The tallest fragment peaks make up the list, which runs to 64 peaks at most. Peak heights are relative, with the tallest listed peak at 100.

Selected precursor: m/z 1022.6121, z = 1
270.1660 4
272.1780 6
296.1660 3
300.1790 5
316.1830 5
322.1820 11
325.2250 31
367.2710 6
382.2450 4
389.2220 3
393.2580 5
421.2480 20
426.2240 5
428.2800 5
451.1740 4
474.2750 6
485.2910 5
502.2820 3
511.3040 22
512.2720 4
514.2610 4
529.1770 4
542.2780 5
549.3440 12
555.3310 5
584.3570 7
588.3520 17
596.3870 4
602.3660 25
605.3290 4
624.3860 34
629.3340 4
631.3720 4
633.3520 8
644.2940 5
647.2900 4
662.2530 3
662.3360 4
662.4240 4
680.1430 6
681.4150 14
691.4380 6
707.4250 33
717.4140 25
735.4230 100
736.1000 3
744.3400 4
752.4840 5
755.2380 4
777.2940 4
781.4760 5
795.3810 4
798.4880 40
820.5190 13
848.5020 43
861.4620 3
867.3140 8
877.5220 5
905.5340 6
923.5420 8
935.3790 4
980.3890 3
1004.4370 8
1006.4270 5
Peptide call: (-17.03)-QIPVKWIGV
Estimated confidence: 0.99
PTMs: cyclisation to pyroglutamate on the N-terminus; Elemental formula: C51H79N11O11; Calculated monoisotopic mass: 1021.5961 Da; Precursor mass error: +8.6 ppm; Intensity explained: 67%; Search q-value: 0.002; Source protein: Adenylosuccinate synthetase isozyme 2 (ADSS2, P30520); Residues: 437-445; Protein's organism: Homo sapiens; Residues whose order the peaks leave open: Q1-I2
Ions assigned:
- y4, 474.2750
- y5, 602.3660
- y7, 798.4880
- b3, 322.1820
- b4, 421.2480
- b5, 549.3440
- b6, 735.4230
- b7, 848.5020
- b8, 905.5340
- y7-NH3, 781.4760
- b6-H2O, 717.4140
- a4, 393.2580
- a6, 707.4250
- a7, 820.5190
- internal-PVK, 325.2250
- internal-KWIG, 485.2910
- internal-PVKW, 511.3040
- internal-PVKWI, 624.3860
- internal-PVKWIG, 681.4150

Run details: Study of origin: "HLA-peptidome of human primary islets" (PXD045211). The sample originates from Homo sapiens. Sample details: material: pancreatic islets; clinical group: non-diabetic donor; treatment: none (untreated); extract: HLA class I-bound peptides (W6/32 immunoprecipitation). No protease was added before measurement. What were the spectra measured on? timsTOF SCP.